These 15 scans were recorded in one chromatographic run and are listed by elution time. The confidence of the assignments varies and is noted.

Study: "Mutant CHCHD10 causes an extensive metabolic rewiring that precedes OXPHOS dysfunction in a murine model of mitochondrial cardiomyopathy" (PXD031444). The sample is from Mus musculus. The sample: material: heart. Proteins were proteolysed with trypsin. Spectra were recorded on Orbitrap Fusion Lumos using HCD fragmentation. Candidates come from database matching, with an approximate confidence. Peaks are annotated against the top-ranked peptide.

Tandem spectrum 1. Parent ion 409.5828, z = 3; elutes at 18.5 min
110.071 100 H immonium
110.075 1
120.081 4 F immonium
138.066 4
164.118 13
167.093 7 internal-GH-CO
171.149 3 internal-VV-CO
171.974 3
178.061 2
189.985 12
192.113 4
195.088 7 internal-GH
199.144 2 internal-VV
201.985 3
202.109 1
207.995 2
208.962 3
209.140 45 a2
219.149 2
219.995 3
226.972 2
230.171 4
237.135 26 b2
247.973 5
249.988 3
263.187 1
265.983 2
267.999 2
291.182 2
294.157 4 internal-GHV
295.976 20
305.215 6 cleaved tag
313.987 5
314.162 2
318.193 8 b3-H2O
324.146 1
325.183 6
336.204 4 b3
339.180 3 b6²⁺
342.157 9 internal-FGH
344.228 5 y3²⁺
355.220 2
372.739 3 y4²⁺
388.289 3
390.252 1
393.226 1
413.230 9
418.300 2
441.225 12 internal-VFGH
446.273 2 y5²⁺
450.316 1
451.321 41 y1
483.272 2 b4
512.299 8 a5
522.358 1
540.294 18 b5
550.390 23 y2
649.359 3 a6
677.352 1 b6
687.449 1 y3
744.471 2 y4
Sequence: HVVFGHVK[TMTpro]
Certainty: 99%
Modified residues: a TMTpro tag on K8 | Bonds covered: 6 of 7 | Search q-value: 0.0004 | Organism: Mus musculus | Precursor neutral mass: 1225.727 Da | Stretches of unproven order: H1-V2

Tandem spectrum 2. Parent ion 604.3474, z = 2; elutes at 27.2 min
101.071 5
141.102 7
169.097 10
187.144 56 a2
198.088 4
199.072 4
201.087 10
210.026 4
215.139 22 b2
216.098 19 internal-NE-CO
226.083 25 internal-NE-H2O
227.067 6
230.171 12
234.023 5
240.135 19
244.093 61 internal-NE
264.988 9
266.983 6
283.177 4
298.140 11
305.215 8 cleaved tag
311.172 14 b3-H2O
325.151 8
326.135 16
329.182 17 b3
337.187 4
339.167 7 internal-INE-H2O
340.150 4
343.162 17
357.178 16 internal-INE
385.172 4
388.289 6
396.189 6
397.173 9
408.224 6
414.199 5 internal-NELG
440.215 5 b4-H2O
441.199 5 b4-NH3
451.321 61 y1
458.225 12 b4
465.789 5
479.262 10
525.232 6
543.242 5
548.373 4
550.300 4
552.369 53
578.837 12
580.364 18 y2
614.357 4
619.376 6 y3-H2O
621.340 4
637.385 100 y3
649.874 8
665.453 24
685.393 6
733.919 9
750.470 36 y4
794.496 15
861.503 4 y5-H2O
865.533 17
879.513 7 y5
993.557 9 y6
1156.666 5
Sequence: TINELGEK[TMTpro]
Certainty: 99%
Modified residues: a TMTpro tag on K8 | Bonds covered: 6 of 7 | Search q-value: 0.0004 | Organism: Mus musculus | Precursor neutral mass: 1206.680 Da | Stretches of unproven order: T1-I2

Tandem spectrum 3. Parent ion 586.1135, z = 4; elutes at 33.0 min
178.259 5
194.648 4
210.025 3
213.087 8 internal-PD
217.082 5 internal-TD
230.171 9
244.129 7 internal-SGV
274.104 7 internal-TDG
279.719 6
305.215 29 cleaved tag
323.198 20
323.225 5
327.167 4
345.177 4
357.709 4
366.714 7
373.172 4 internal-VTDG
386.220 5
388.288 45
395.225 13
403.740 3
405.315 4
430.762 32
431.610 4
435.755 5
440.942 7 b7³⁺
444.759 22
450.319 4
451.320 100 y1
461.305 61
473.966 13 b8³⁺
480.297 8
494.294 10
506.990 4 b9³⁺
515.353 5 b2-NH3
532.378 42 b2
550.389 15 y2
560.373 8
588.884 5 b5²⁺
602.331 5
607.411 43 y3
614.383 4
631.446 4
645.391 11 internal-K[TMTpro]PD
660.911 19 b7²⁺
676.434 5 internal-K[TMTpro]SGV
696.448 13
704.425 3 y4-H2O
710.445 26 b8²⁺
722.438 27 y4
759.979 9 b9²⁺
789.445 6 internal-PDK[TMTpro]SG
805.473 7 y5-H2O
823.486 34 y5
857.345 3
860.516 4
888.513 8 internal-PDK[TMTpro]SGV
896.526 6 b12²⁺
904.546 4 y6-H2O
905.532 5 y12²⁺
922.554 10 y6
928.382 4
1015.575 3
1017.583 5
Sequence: VK[TMTpro]PDK[TMTpro]SGVVTDGVK[TMTpro]
Certainty: 99%
Modified residues: a TMTpro tag on K2, a TMTpro tag on K5 and a TMTpro tag on K14 | Bonds covered: 9 of 13 | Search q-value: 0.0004 | Precursor neutral mass: 2340.425 Da | Stretches of unproven order: V1-K2, P3-K5, S6-G7

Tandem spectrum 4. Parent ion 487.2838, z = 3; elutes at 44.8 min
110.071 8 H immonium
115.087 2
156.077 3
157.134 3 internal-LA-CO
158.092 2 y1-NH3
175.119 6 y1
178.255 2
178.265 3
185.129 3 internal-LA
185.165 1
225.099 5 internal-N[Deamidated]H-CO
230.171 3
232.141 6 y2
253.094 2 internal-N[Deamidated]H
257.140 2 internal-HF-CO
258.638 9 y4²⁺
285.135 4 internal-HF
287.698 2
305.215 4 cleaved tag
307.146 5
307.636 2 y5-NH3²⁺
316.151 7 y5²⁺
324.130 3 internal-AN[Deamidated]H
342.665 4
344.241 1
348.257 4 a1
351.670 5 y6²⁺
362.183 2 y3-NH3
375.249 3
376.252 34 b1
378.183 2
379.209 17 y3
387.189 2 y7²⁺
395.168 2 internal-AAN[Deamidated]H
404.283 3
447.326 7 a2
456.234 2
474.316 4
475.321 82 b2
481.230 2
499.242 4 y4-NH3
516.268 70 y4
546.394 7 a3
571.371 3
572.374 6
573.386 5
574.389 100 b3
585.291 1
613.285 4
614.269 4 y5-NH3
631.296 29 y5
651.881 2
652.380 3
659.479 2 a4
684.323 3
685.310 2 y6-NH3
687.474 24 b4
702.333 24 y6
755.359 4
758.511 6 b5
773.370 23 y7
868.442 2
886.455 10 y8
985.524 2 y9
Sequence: [TMTpro]-AVVLAAN[Deamidated]HFGR
Certainty: 99%
Modified residues: a TMTpro tag on the N-terminus and deamidation on N7 | Bonds covered: 10 of 10 | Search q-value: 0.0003 | Organism: Mus musculus | Precursor neutral mass: 1458.830 Da | Stretches of unproven order: none

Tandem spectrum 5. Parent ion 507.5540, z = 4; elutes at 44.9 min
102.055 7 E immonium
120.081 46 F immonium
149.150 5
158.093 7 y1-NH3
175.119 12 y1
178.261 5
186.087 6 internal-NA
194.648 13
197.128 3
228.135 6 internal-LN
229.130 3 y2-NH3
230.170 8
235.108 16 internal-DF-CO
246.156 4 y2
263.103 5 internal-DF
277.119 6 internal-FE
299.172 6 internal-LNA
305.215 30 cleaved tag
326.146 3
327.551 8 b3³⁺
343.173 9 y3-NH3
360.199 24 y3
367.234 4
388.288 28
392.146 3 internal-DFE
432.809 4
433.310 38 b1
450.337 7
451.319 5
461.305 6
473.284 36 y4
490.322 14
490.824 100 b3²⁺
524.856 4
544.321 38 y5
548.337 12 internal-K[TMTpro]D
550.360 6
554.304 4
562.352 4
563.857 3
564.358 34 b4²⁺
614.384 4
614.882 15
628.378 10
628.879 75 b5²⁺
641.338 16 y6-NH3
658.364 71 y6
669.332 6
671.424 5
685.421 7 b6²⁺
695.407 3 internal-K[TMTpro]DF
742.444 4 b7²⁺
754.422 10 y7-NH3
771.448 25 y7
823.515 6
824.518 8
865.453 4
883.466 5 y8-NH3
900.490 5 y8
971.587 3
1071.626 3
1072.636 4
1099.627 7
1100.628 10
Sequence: [TMTpro]-KK[TMTpro]DFELNALNAR
Certainty: 95%
Modified residues: a TMTpro tag on the N-terminus and a TMTpro tag on K2 | Bonds covered: 10 of 11 | Organism: Mus musculus | Precursor neutral mass: 2026.187 Da | Stretches of unproven order: K2-D3

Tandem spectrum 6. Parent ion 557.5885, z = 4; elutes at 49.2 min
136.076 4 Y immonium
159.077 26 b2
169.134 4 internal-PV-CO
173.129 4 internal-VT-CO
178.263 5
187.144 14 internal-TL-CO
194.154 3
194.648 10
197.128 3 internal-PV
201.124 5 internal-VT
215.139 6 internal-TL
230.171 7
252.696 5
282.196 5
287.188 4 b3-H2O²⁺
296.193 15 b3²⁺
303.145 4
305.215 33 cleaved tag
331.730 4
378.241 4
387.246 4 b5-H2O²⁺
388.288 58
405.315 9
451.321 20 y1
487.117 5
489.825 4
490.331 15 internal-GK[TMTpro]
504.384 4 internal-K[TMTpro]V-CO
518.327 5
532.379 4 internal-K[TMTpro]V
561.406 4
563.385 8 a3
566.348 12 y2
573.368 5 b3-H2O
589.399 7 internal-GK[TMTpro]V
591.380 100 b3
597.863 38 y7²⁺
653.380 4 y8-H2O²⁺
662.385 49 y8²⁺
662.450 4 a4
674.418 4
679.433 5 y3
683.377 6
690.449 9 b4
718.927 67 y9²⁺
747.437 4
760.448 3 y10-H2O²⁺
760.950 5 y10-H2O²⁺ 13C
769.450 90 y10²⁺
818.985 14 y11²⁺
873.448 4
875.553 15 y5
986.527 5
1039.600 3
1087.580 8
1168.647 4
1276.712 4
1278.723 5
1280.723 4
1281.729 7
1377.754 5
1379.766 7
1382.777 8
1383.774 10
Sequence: TGK[TMTpro]VTLEYRPVIDK[TMTpro]
Certainty: 99%
Modified residues: a TMTpro tag on K3 and a TMTpro tag on K14 | Bonds covered: 10 of 13 | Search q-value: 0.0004 | Organism: Mus musculus | Precursor neutral mass: 2226.325 Da | Stretches of unproven order: T1-G2, Y8-R9, P10-V11

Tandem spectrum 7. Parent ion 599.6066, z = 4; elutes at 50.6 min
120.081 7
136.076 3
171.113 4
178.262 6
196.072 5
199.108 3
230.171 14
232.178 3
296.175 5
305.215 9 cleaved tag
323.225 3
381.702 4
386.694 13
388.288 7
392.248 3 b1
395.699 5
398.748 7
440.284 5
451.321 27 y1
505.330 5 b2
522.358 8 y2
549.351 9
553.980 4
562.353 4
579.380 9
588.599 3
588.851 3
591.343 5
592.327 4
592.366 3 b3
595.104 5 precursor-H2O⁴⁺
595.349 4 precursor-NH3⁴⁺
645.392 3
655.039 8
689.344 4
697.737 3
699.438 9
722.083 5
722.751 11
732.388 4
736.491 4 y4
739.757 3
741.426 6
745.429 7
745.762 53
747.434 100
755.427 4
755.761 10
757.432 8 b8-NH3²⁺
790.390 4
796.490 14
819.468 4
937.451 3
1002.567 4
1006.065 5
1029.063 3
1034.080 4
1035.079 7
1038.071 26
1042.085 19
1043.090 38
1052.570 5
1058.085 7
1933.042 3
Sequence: [TMTpro]-SISVQQEK[TMTpro]ETIAK[TMTpro] with a sodium ion in place of a proton (+21.982 Da); the site is not settled
Certainty: 40%
Precursor neutral mass: 2394.397 Da

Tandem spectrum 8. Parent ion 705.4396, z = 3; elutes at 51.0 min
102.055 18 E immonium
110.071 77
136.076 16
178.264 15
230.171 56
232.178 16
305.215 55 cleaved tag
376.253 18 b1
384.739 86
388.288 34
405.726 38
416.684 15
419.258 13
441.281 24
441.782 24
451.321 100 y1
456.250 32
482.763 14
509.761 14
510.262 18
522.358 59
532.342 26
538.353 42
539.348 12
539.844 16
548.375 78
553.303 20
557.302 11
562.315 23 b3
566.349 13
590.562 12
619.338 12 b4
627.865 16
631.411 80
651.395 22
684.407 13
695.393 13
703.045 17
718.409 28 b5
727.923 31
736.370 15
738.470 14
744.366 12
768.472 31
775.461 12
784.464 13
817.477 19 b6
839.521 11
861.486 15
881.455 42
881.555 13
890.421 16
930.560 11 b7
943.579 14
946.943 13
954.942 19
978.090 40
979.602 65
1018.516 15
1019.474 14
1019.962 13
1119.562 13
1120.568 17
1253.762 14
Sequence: [TMTpro]-AAN[Deamidated]GVVLATEK[TMTpro]K[TMTpro]
Certainty: 80%
Precursor neutral mass: 2113.297 Da

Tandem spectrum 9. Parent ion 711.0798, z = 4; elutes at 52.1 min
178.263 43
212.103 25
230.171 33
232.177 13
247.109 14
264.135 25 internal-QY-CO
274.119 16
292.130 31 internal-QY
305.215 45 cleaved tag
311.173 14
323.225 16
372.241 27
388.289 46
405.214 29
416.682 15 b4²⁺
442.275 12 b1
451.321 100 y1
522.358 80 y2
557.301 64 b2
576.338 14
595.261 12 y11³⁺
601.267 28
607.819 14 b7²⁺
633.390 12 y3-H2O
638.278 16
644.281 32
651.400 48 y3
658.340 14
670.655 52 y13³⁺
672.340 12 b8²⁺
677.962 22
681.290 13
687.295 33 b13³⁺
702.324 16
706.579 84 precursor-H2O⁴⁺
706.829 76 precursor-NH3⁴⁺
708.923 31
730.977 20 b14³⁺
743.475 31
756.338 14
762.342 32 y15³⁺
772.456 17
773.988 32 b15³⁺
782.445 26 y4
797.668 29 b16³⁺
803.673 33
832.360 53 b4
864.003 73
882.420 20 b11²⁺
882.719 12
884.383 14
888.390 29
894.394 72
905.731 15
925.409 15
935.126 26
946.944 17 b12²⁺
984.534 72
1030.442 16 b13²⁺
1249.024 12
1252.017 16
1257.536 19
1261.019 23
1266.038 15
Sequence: [TMTpro]-HDC[Carbamidomethyl]DLLREQYEEEMEAK[TMTpro] + a calcium ion in place of two protons (+37.947 Da) (site open)
Certainty: 90%
Organism: Mus musculus | Precursor neutral mass: 2840.290 Da

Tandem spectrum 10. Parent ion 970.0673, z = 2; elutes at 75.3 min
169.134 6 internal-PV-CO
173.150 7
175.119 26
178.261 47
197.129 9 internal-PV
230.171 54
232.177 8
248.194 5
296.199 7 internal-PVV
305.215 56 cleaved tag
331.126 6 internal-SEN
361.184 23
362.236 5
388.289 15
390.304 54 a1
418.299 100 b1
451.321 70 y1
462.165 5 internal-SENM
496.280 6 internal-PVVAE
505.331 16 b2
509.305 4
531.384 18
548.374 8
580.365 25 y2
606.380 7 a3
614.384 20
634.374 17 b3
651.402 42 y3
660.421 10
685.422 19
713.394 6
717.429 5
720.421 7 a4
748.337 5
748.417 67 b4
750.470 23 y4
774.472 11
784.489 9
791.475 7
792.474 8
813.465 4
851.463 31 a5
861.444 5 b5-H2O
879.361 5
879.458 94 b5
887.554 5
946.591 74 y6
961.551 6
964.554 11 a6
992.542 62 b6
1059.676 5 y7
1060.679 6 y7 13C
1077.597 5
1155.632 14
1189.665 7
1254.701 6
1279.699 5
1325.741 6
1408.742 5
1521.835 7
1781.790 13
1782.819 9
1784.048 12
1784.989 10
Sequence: [TMTpro]-ISENMIPVVAEK[TMTpro] isolated at M+1
Certainty: 90%
Modified residues: a TMTpro tag on the N-terminus and a TMTpro tag on K12 | Bonds covered: 10 of 11 | Precursor neutral mass: 1938.120 Da (M+1 peak) | Stretches of unproven order: P7-V8

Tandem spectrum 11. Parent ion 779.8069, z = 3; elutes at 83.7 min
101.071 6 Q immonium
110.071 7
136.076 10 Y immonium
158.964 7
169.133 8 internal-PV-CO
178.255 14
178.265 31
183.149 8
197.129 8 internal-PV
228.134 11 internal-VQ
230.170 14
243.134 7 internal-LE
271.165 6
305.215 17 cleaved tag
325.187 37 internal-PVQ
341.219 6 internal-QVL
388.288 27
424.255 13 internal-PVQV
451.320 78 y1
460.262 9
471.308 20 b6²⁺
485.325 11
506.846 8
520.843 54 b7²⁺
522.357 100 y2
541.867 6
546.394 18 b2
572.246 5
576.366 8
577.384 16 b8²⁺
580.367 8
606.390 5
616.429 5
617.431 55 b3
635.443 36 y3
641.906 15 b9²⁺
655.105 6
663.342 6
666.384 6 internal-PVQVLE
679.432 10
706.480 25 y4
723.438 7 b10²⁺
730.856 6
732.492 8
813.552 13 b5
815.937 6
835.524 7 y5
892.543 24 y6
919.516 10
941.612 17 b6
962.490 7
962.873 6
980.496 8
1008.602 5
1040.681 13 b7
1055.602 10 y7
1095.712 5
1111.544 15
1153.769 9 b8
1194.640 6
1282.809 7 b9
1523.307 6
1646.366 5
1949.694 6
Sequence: K[TMTpro]LAPVQVLEYGEAIAK[TMTpro]
Certainty: 98%
Modified residues: a TMTpro tag on K1 and a TMTpro tag on K16 | Bonds covered: 13 of 15 | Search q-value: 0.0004 | Organism: Mus musculus | Precursor neutral mass: 2336.399 Da | Stretches of unproven order: K1-L2, P4-V5

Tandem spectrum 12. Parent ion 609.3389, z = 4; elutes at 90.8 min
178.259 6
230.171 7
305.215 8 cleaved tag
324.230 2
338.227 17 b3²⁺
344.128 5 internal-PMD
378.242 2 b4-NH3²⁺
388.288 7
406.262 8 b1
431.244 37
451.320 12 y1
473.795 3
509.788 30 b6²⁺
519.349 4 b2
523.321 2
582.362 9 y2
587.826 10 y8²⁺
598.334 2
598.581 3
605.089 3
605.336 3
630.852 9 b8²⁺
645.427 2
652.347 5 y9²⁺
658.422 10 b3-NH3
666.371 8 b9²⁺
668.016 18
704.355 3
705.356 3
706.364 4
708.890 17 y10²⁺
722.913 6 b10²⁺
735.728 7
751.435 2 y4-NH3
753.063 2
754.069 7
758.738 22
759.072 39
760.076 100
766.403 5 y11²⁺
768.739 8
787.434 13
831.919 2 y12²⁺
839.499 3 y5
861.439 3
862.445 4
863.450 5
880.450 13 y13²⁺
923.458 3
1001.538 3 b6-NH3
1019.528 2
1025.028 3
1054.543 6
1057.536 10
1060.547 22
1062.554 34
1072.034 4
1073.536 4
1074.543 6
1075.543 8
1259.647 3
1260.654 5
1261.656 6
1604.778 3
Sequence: [TMTpro]-TIRPMDIEAIEASVMK[TMTpro] with a sodium ion in place of a proton (+21.982 Da); the site is not settled
Certainty: 90%
Organism: Mus musculus | Precursor neutral mass: 2433.326 Da

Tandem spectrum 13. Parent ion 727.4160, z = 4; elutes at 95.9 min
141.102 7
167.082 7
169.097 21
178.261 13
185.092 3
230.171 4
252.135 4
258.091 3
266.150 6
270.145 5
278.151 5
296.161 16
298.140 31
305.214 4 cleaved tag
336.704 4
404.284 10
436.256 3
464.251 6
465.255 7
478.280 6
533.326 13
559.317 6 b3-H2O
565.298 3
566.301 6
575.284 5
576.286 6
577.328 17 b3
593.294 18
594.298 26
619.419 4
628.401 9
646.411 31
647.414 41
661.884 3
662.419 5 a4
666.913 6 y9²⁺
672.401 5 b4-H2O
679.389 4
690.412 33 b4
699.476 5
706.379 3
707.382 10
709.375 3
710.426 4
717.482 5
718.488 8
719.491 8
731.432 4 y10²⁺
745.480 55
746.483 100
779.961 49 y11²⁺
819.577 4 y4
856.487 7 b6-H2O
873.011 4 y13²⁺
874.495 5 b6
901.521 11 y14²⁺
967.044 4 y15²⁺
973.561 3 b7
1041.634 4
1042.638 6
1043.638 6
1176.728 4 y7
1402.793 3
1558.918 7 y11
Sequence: [TMTpro]-GQSLPSVMGSVPEGVLEDIK[TMTpro]VR isolated at M+1
Certainty: 99%
Modified residues: a TMTpro tag on the N-terminus and a TMTpro tag on K20 | Bonds covered: 11 of 21 | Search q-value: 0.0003 | Organism: Mus musculus | Precursor neutral mass: 2905.635 Da (M+1 peak) | Stretches of unproven order: G1-S3, P5-S6, S10-V11, G14-V15, L16-D18, I19-R22

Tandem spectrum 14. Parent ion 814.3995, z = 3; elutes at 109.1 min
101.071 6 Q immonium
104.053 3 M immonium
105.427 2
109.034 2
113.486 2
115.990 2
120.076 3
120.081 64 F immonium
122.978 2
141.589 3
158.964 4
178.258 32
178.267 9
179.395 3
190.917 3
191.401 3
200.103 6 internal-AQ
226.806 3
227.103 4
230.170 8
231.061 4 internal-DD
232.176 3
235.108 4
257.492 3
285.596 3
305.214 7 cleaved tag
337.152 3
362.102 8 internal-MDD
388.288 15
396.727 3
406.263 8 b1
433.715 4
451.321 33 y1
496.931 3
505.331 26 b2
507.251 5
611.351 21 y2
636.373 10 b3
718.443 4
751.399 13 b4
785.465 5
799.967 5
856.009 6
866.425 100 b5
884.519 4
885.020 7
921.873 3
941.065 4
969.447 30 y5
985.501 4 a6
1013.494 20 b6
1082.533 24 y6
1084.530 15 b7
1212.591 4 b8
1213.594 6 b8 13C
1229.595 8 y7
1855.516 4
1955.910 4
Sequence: [TMTpro]-TVMDDFAQFLD[Dehydrated]TC[Carbamidomethyl]C[Carbamidomethyl]K[TMTpro]
Certainty: 55%
Other contenders: [TMTpro]-TVMDDFAQFLDT[Dehydrated]C[Carbamidomethyl]C[Carbamidomethyl]K[TMTpro] (confidence 30%)
The site of the modification is ambiguous.
Organism: Mus musculus | Precursor neutral mass: 2440.177 Da

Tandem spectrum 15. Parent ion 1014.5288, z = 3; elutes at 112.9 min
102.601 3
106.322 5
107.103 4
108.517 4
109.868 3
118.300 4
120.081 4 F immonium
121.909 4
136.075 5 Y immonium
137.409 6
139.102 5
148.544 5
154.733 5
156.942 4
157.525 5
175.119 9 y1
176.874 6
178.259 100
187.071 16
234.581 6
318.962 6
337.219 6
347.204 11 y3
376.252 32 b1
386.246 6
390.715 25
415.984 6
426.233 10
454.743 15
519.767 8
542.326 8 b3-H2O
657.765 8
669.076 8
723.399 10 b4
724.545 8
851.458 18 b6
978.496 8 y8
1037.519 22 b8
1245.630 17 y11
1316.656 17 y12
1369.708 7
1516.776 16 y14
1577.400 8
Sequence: [TMTpro]-APSYGAGELLDFSLAD[Dehydrated]AVNQEFLATR
Certainty: 35%
Precursor neutral mass: 3040.565 Da